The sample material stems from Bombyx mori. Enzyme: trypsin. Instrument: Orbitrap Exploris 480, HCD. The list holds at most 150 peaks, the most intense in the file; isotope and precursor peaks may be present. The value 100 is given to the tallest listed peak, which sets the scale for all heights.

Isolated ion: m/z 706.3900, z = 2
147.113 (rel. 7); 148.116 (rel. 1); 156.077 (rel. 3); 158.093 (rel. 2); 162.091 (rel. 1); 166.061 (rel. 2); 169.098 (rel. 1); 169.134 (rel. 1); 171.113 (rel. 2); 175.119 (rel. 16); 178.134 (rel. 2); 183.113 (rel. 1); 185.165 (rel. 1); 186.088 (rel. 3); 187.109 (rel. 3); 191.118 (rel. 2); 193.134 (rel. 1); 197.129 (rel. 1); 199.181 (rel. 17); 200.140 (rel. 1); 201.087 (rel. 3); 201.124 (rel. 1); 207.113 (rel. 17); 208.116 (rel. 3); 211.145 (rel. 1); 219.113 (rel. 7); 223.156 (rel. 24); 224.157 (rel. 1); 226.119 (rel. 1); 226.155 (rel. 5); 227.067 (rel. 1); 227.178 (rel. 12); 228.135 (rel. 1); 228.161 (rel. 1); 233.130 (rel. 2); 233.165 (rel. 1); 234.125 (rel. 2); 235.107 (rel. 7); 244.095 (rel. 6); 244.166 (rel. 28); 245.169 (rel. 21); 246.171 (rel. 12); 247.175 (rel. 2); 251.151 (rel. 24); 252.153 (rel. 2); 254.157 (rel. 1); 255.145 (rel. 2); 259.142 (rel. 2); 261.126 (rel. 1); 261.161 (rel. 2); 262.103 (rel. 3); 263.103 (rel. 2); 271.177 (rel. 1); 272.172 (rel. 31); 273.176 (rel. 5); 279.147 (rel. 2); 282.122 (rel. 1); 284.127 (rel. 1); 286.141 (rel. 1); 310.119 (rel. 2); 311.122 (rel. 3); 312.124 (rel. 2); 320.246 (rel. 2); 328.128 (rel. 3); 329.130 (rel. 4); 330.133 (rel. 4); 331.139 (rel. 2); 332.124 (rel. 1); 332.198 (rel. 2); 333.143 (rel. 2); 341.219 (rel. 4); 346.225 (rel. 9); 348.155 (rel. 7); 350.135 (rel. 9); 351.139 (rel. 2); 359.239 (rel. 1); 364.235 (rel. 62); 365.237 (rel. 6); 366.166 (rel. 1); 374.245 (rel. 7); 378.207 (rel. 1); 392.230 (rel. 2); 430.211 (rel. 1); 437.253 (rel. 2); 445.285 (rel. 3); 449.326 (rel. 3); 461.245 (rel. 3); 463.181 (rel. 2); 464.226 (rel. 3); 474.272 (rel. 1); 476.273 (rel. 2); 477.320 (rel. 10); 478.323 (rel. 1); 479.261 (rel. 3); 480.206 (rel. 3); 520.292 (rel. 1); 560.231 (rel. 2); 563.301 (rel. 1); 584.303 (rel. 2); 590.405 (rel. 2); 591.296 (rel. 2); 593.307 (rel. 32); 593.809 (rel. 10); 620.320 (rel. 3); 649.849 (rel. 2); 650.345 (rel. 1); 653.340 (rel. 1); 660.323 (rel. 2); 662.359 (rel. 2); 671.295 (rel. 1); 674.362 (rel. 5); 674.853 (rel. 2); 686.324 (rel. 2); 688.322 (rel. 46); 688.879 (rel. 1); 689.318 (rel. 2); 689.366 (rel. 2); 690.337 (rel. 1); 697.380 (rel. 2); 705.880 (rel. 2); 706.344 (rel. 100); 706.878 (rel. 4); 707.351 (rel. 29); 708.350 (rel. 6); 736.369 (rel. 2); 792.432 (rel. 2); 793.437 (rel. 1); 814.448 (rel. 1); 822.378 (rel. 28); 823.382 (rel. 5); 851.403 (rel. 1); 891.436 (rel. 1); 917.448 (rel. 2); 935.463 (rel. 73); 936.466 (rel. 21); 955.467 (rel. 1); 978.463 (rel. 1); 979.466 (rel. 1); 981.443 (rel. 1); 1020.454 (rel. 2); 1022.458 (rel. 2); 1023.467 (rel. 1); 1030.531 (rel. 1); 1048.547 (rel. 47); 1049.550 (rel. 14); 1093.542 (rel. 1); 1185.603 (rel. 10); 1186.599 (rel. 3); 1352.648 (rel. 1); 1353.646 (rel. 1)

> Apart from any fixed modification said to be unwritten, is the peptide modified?
No, nothing to report.

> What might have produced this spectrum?
* LLHIIDSGVGMTR (99%)

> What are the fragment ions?
ion	m/z
y1-NH3	158.093
y1	175.119
a2	199.181
internal LH-CO	223.156
internal LH-CO M+1	224.157
b2	227.178
internal LH	251.151
internal LH M+1	252.153
y2-NH3	259.142
b3-H2O	346.225
b3	364.235
b3 M+1	365.237
a4	449.326
y4	464.226
b4	477.320
b4 M+1	478.323
internal HIID	479.261
y5	563.301
y11-H2O^2	584.303
b5	590.405
y11^2	593.307
y11^2 M+1	593.809
y6	620.320
y12^2	649.849
y12^2 M+1	650.345
prec-H2O^2	697.380
y8	822.378
y8 M+1	823.382
y9-H2O	917.448
y9	935.463
y9 M+1	936.466
y10-H2O	1030.531
y10	1048.547
y10 M+1	1049.550
y11	1185.603
y11 M+1	1186.599